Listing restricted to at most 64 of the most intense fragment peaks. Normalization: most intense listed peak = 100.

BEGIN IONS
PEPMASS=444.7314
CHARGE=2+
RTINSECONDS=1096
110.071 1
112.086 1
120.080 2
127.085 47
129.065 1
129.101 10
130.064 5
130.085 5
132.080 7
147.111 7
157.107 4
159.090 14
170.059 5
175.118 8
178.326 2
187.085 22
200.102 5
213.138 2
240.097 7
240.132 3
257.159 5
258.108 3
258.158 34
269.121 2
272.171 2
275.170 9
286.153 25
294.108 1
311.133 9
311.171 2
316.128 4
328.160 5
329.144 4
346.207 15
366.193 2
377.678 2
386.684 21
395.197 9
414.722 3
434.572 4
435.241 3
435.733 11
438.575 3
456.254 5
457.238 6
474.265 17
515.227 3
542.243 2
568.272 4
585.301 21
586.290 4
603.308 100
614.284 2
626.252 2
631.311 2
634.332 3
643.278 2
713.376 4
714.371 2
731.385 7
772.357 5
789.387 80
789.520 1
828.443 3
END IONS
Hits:
  VWEQAQK 0.99
Mods: none
Formula: C40H61N11O12
Calculated monoisotopic mass: 887.4501 Da
Share of listed intensity explained: 70%
Backbone bonds with an ion: 6 of 6
Order taken from the database: none
Fragment annotation: [(129.101, "y1-H2O+"), (130.085, "y1-NH3+"), (147.111, "y1+"), (159.090, "W immonium"), (200.102, "int. QA"), (240.097, "int. EQ-H2O"), (257.159, "y2-H2O+"), (258.108, "int. EQ"), (258.158, "a2+"), (275.170, "y2+"), (286.153, "b2+"), (311.133, "int. EQA-H2O"), (316.128, "int. WE"), (328.160, "int. QAQ"), (329.144, "int. EQA"), (346.207, "y3+"), (386.684, "y6-NH3++"), (395.197, "y6++"), (456.254, "y4-H2O+"), (457.238, "y4-NH3+"), (474.265, "y4+"), (515.227, "int. WEQA"), (585.301, "y5-H2O+"), (603.308, "y5+"), (772.357, "y6-NH3+"), (789.387, "y6+")]

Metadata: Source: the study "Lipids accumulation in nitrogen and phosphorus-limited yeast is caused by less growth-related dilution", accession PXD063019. Species listed for the study: Yarrowia lipolytica and Rhodotorula toruloides. Experimental condition: strain: IFO0880; material: cells; method: label-free data-dependent acquisition, Orbitrap Fusion Lumos. The enzyme used for digestion was trypsin. Fragmentation mode: HCD.